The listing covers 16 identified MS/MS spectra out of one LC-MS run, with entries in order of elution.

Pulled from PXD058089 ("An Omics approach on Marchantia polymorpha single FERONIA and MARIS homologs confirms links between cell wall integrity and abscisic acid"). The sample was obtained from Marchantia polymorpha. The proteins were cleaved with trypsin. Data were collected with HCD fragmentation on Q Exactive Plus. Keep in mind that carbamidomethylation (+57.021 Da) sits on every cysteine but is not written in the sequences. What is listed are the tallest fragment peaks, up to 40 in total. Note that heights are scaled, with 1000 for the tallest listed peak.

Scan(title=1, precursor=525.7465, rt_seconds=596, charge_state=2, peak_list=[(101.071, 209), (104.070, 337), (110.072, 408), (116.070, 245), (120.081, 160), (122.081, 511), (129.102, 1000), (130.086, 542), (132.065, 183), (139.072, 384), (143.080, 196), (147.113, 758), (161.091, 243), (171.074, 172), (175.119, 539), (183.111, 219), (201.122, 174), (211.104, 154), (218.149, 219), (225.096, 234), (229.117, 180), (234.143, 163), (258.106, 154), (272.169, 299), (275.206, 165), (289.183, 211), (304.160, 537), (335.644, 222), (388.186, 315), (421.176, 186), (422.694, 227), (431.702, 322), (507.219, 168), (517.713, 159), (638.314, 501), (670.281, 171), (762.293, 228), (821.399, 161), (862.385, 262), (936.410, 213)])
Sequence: STSHSFDAAK
How sure: confident
Runners-up: none
Mods: none
Intensity explained: 50%
Residues the ladder does not order: S1-T2, S5-D7
What each peak is: {"147.113": "y1", "218.149": "y2", "289.183": "y3", "638.314": "y6", "388.186": "y7++", "862.385": "y8", "431.702": "y8++", "762.293": "b7", "129.102": "y1-H2O", "130.086": "y1-NH3", "201.122": "y2-NH3", "422.694": "y8-H2O++", "171.074": "b2-H2O", "258.106": "b3-H2O", "161.091": "a2", "110.072": "immonium H", "120.081": "immonium F"}

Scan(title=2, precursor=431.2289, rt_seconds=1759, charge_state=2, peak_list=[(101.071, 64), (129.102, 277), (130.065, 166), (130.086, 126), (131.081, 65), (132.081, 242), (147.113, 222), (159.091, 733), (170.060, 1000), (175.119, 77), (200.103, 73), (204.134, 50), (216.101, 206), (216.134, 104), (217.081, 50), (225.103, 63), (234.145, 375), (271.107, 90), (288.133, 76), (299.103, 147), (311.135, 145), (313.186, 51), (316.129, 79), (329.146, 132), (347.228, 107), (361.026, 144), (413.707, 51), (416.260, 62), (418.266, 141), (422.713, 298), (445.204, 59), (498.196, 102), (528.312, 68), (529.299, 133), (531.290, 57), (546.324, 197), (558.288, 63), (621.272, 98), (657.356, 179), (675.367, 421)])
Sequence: WEQAISK
How sure: confident
Runners-up: none
Mods: none
Intensity explained: 60%
Residues the ladder does not order: none
What each peak is: {"147.113": "y1", "234.145": "y2", "347.228": "y3", "418.266": "y4", "546.324": "y5", "675.367": "y6", "316.129": "b2", "129.102": "y1-H2O", "130.086": "y1-NH3", "216.134": "y2-H2O", "528.312": "y5-H2O", "529.299": "y5-NH3", "657.356": "y6-H2O", "498.196": "b4-NH3", "288.133": "a2", "422.713": "precursor-NH3++", "200.103": "int QA", "311.135": "int EQA-H2O", "313.186": "int QAI", "329.146": "int EQA", "101.071": "immonium Q", "159.091": "immonium W"}

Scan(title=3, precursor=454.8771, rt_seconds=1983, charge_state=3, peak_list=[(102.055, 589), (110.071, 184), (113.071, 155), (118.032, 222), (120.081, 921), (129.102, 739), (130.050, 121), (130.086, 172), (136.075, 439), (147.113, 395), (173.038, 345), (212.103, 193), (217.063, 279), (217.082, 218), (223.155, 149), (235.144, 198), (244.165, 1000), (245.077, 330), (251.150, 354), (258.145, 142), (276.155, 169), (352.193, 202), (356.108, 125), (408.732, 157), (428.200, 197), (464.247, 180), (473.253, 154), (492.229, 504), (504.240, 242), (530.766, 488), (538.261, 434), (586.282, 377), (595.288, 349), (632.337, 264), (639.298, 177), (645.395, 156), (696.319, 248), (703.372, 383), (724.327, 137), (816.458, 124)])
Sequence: HLTADEGFSEEK
How sure: confident
Runners-up: none
Mods: none
Intensity explained: 45%
Residues the ladder does not order: H1-L2, A4-D5, S9-E10
What each peak is: {"147.113": "y1", "276.155": "y2", "492.229": "y4", "639.298": "y5", "696.319": "y6", "251.150": "b2", "352.193": "b3", "538.261": "b5", "724.327": "b7", "129.102": "y1-H2O", "130.086": "y1-NH3", "258.145": "y2-H2O", "223.155": "a2", "102.055": "immonium E", "110.071": "immonium H", "120.081": "immonium F"}

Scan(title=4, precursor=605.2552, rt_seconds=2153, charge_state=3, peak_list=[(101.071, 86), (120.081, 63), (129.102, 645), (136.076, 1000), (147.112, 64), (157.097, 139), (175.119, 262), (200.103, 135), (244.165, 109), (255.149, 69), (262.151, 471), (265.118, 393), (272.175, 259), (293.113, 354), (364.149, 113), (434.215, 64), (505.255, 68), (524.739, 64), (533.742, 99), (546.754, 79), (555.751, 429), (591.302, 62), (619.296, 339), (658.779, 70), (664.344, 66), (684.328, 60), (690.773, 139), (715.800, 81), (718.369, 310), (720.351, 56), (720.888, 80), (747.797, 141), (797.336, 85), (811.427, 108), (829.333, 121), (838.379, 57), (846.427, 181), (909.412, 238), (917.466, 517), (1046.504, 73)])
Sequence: GVYNTCDHM[Oxidation]ETLDSR
How sure: confident
Runners-up: none
Mods: oxidation on M9
Intensity explained: 42%
Residues the ladder does not order: G1-V2, T5-M9, T11-D13
What each peak is: {"175.119": "y1", "262.151": "y2", "591.302": "y5", "720.351": "y6", "690.773": "y11++", "747.797": "y12++", "829.333": "y13++", "157.097": "b2", "658.779": "y11-CH4SO++", "715.800": "y12-CH4SO++", "797.336": "y13-CH4SO++", "129.102": "a2", "136.076": "immonium Y"}
Probably mixed in: YEAQVNAMQR, charge 2, m/z 605.29; its peaks: b2 293.113, b3 364.149, y3 434.215, y4 505.255, y5 619.296, y6 718.369, y7 846.427, y8 917.466, y9 1046.504

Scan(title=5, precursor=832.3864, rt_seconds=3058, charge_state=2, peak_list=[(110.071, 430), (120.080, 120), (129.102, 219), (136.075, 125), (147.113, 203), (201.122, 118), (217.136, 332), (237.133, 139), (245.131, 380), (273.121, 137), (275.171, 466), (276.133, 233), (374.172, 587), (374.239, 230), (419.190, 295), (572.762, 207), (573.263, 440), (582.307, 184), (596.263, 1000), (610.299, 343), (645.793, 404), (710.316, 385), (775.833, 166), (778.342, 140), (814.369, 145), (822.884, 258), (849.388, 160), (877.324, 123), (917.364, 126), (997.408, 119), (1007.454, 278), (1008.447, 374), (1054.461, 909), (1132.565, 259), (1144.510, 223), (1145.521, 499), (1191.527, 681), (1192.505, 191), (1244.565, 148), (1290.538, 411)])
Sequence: LMEVHGDYSEEVGAK
How sure: confident
Runners-up: none
Mods: none
Intensity explained: 63%
Residues the ladder does not order: G6-E11, G13-A14
What each peak is: {"147.113": "y1", "275.171": "y3", "374.239": "y4", "1054.461": "y10", "1191.527": "y11", "596.263": "y11++", "645.793": "y12++", "710.316": "y13++", "775.833": "y14++", "245.131": "b2", "374.172": "b3", "610.299": "b5", "1290.538": "b11", "129.102": "y1-H2O", "201.122": "y2-NH3", "217.136": "a2", "582.307": "a5", "237.133": "int VH", "110.071": "immonium H", "136.075": "immonium Y"}

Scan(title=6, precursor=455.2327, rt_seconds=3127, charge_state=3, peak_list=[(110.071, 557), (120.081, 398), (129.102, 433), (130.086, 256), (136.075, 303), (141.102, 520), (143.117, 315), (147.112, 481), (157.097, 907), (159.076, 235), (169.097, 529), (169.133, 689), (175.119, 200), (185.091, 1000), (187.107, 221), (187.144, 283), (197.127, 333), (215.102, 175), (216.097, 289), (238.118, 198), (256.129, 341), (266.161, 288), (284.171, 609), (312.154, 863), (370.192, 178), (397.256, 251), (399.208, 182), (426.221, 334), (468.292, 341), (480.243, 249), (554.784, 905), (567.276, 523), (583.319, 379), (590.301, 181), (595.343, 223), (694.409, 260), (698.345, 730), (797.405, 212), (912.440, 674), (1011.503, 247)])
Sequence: SPAPVDVDDALHK
How sure: confident
Runners-up: none
Mods: none
Intensity explained: 85%
Residues the ladder does not order: none
What each peak is: {"147.112": "y1", "284.171": "y2", "397.256": "y3", "468.292": "y4", "583.319": "y5", "698.345": "y6", "797.405": "y7", "399.208": "y7++", "912.440": "y8", "1011.503": "y9", "554.784": "y10++", "370.192": "y10+++", "590.301": "y11++", "426.221": "y12+++", "185.091": "b2", "256.129": "b3", "567.276": "b6", "129.102": "y1-H2O", "130.086": "y1-NH3", "266.161": "y2-H2O", "238.118": "b3-H2O", "157.097": "a2", "141.102": "int PA-CO", "169.097": "int PA", "169.133": "int PV-CO", "187.107": "int VD-CO", "197.127": "int PV", "215.102": "int VD", "312.154": "int PVD", "480.243": "int PAPVD", "110.071": "immonium H"}

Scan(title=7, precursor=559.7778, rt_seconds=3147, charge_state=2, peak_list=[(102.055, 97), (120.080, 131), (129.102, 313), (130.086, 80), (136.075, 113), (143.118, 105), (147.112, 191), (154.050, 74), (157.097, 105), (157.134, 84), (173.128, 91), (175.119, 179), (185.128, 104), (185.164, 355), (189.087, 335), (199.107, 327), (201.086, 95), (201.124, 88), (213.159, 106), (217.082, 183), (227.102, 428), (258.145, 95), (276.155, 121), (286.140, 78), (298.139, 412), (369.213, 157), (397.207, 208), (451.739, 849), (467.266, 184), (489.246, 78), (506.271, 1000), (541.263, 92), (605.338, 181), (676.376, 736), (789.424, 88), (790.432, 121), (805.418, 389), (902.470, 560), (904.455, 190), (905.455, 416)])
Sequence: SEPEAVPSFR
How sure: confident
Runners-up: none
Mods: none
Intensity explained: 66%
Residues the ladder does not order: S1-E2, P7-F9
What each peak is: {"175.119": "y1", "506.271": "y4", "605.338": "y5", "676.376": "y6", "805.418": "y7", "902.470": "y8", "451.739": "y8++", "217.082": "b2", "489.246": "y4-NH3", "189.087": "a2", "286.140": "a3", "199.107": "int EP-CO", "201.086": "int EA", "227.102": "int EP", "298.139": "int PEA", "397.207": "int PEAV", "102.055": "immonium E", "120.080": "immonium F"}

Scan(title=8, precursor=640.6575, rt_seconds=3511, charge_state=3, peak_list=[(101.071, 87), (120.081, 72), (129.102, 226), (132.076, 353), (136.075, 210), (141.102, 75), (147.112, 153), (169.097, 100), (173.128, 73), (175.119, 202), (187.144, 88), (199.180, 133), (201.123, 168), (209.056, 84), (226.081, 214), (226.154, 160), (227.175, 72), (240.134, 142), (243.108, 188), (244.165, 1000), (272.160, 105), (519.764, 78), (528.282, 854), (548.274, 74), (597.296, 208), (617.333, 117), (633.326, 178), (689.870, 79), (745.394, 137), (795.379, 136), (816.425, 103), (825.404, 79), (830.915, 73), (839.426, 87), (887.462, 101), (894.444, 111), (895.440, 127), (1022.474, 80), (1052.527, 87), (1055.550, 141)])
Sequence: NQNGQLGLGHNEDSLVPK
How sure: probable
Runners-up: none
Mods: none
Intensity explained: 40%
Residues the ladder does not order: N1-Q2, N3-Q5, G7-L8, H10-V16
What each peak is: {"147.112": "y1", "244.165": "y2", "519.764": "y9++", "548.274": "y10++", "633.326": "y12++", "689.870": "y13++", "839.426": "y16++", "243.108": "b2", "129.102": "y1-H2O", "226.154": "y2-H2O", "830.915": "y16-NH3++", "894.444": "y17-H2O++", "226.081": "b2-NH3", "101.071": "immonium Q"}

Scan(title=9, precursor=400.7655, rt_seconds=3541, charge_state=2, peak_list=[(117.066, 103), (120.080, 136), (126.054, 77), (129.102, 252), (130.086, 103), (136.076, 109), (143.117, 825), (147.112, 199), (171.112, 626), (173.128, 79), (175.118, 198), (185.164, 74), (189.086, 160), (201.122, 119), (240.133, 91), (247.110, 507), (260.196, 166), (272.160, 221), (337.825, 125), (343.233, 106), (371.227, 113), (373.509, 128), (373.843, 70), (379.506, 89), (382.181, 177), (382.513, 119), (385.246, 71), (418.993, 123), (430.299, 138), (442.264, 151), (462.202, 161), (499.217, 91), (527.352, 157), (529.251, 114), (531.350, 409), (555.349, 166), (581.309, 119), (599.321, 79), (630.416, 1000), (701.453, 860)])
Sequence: VAVTGLLK
How sure: confident
Runners-up: none
Mods: none
Intensity explained: 61%
Residues the ladder does not order: G5-L6
What each peak is: {"147.112": "y1", "260.196": "y2", "430.299": "y4", "531.350": "y5", "630.416": "y6", "701.453": "y7", "171.112": "b2", "371.227": "b4", "129.102": "y1-H2O", "130.086": "y1-NH3", "143.117": "a2", "343.233": "a4", "173.128": "int VT-CO", "201.122": "int VT", "272.160": "int AVT", "385.246": "int TGLL"}

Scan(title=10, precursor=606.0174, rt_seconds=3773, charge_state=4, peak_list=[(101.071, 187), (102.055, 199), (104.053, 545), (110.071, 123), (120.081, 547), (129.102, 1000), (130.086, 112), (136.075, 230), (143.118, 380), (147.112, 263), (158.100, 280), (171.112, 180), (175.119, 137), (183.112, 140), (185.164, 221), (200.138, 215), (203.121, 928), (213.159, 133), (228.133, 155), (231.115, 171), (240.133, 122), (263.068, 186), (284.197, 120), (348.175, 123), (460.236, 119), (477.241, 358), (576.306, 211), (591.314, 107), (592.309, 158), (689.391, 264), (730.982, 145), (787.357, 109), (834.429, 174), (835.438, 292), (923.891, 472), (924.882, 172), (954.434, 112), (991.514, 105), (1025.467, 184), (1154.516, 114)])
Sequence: MVSEKPMDDSFEAEEEKYEK
How sure: probable
Runners-up: none
Mods: none
Intensity explained: 51%
Residues the ladder does not order: M1-V2, S3-K5, P6-F11, E14-E19
What each peak is: {"147.112": "y1", "954.434": "y7", "1025.467": "y8", "1154.516": "y9", "923.891": "y15++", "730.982": "y18+++", "231.115": "b2", "129.102": "y1-H2O", "130.086": "y1-NH3", "203.121": "a2", "102.055": "immonium E", "104.053": "immonium M", "120.081": "immonium F", "136.075": "immonium Y"}

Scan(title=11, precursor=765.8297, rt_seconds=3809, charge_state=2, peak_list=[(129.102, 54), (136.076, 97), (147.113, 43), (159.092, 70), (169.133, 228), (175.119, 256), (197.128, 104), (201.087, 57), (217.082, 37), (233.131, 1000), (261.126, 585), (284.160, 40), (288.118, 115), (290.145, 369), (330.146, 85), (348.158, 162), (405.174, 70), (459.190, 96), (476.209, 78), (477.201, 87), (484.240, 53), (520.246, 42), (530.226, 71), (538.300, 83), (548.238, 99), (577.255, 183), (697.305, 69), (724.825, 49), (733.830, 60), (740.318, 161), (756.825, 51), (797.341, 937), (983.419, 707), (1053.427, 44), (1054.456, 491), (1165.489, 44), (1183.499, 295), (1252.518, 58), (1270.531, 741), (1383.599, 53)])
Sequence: M[Oxidation]LSEAWGYTADDR
How sure: confident
Runners-up: none
Mods: oxidation on M1
Intensity explained: 92%
Residues the ladder does not order: M1-L2
What each peak is: {"175.119": "y1", "290.145": "y2", "405.174": "y3", "476.209": "y4", "577.255": "y5", "740.318": "y6", "797.341": "y7", "983.419": "y8", "1054.456": "y9", "1183.499": "y10", "1270.531": "y11", "261.126": "b2", "348.158": "b3", "477.201": "b4", "548.238": "b5", "1165.489": "y10-H2O", "1252.518": "y11-H2O", "197.128": "b2-CH4SO", "284.160": "b3-CH4SO", "330.146": "b3-H2O", "459.190": "b4-H2O", "484.240": "b5-CH4SO", "530.226": "b5-H2O", "233.131": "a2", "520.246": "a5", "733.830": "precursor-CH4SO++", "756.825": "precursor-H2O++", "201.087": "int EA", "217.082": "int SE", "288.118": "int SEA", "136.076": "immonium Y", "159.092": "immonium W"}

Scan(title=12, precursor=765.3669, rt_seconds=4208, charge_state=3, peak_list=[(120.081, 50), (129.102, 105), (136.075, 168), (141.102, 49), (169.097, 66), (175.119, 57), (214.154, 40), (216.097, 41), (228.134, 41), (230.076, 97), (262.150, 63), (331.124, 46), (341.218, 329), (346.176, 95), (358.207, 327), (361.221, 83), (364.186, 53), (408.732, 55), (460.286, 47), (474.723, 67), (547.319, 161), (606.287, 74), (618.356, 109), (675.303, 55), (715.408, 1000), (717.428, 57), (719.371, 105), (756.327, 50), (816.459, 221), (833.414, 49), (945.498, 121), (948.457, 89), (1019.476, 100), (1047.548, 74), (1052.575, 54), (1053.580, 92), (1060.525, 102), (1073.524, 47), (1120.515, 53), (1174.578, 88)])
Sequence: KQDSFLNDATNDETPASVVSR
How sure: confident
Runners-up: none
Mods: none
Intensity explained: 73%
Residues the ladder does not order: K1-F5
What each peak is: {"175.119": "y1", "262.150": "y2", "361.221": "y3", "460.286": "y4", "547.319": "y5", "618.356": "y6", "715.408": "y7", "358.207": "y7++", "816.459": "y8", "408.732": "y8++", "945.498": "y9", "1060.525": "y10", "1174.578": "y11", "606.287": "b5", "719.371": "b6", "833.414": "b7", "474.723": "b8++", "1019.476": "b9", "1120.515": "b10", "675.303": "b12++", "120.081": "b2-H2O++", "141.102": "int PA-CO", "169.097": "int PA", "216.097": "int TN", "228.134": "int LN", "230.076": "int ND", "331.124": "int QDS"}

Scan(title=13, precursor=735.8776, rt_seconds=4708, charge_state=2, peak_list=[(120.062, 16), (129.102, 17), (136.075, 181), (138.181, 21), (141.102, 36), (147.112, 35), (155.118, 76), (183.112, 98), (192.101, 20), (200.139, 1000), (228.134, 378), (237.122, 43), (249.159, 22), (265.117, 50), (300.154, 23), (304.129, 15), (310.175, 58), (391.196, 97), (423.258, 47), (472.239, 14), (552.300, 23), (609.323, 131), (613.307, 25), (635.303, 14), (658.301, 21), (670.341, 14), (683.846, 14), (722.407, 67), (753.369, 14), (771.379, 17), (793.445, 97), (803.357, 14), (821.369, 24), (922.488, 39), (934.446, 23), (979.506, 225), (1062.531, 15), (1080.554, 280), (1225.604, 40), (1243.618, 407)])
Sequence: NIYTGEALGELYK
How sure: confident
Runners-up: none
Mods: none
Intensity explained: 87%
Residues the ladder does not order: N1-I2
What each peak is: {"147.112": "y1", "310.175": "y2", "423.258": "y3", "552.300": "y4", "609.323": "y5", "722.407": "y6", "793.445": "y7", "922.488": "y8", "979.506": "y9", "1080.554": "y10", "1243.618": "y11", "228.134": "b2", "391.196": "b3", "129.102": "y1-H2O", "1225.604": "y11-H2O", "613.307": "y11-H2O++", "670.341": "y12-NH3++", "200.139": "a2", "237.122": "int YT-CO", "265.117": "int YT", "300.154": "int LGE", "136.075": "immonium Y"}

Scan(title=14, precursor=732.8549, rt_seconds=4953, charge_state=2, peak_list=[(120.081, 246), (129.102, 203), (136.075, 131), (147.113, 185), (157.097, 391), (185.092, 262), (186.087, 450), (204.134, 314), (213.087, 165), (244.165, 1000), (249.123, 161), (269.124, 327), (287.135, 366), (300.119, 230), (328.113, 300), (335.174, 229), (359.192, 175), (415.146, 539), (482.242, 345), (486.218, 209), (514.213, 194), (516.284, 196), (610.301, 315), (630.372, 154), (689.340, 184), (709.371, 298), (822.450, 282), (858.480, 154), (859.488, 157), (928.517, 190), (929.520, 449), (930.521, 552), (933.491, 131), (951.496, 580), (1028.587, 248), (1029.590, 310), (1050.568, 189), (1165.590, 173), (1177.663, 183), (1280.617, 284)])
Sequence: SPDDVELVQFMGK
How sure: confident
Runners-up: none
Mods: none
Intensity explained: 55%
Residues the ladder does not order: none
What each peak is: {"147.113": "y1", "204.134": "y2", "335.174": "y3", "482.242": "y4", "610.301": "y5", "709.371": "y6", "822.450": "y7", "951.496": "y8", "1050.568": "y9", "1165.590": "y10", "1280.617": "y11", "689.340": "y12++", "185.092": "b2", "300.119": "b3", "415.146": "b4", "514.213": "b5", "129.102": "y1-H2O", "933.491": "y8-H2O", "157.097": "a2", "486.218": "a5", "213.087": "int PD", "328.113": "int PDD", "120.081": "immonium F"}

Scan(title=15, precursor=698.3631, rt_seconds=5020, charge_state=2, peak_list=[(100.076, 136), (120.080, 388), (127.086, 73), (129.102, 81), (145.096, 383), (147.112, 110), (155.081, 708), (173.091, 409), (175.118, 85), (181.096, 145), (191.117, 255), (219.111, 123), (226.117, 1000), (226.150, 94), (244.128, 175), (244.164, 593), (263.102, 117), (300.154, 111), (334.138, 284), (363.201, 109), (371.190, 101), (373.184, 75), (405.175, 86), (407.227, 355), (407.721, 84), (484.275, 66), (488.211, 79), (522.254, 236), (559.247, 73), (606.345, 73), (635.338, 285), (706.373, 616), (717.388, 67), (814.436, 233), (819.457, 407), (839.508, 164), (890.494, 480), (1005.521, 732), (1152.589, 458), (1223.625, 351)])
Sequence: ATAFDALALDYPK
How sure: confident
Runners-up: none
Mods: none
Intensity explained: 87%
Residues the ladder does not order: A1-T2
What each peak is: {"147.112": "y1", "244.164": "y2", "407.227": "y3", "522.254": "y4", "635.338": "y5", "706.373": "y6", "819.457": "y7", "890.494": "y8", "1005.521": "y9", "1152.589": "y10", "1223.625": "y11", "173.091": "b2", "244.128": "b3", "129.102": "y1-H2O", "155.081": "b2-H2O", "226.117": "b3-H2O", "373.184": "b4-H2O", "488.211": "b5-H2O", "559.247": "b6-H2O", "145.096": "a2", "191.117": "int AF-CO", "219.111": "int AF", "263.102": "int FD", "300.154": "int DAL", "334.138": "int AFD", "371.190": "int DALA", "405.175": "int AFDA", "120.080": "immonium F"}

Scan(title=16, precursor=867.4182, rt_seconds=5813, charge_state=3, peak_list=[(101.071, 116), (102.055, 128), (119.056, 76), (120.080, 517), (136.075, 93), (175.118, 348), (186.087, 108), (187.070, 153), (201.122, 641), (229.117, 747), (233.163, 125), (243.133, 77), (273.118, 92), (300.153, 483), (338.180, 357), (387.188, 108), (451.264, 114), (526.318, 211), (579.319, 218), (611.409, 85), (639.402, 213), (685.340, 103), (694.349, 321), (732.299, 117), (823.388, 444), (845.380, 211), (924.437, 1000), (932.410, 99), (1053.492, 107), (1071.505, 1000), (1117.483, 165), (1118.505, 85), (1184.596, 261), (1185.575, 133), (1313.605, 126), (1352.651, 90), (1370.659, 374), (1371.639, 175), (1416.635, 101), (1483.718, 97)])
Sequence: DLASSEELSGQLGELFTEDQLYR
How sure: confident
Runners-up: none
Mods: none
Intensity explained: 88%
Residues the ladder does not order: D1-L2, S5-E7, G10-Q11
What each peak is: {"175.118": "y1", "338.180": "y2", "451.264": "y3", "579.319": "y4", "694.349": "y5", "823.388": "y6", "924.437": "y7", "1071.505": "y8", "1184.596": "y9", "1313.605": "y10", "1370.659": "y11", "1483.718": "y12", "229.117": "b2", "300.153": "b3", "387.188": "b4", "732.299": "b7", "845.380": "b8", "932.410": "b9", "1117.483": "b11", "1416.635": "b14", "1053.492": "y8-H2O", "1352.651": "y11-H2O", "201.122": "a2", "186.087": "int GQ", "187.070": "int GE", "243.133": "int EL", "273.118": "int SGQ", "101.071": "immonium Q", "102.055": "immonium E", "120.080": "immonium F", "136.075": "immonium Y"}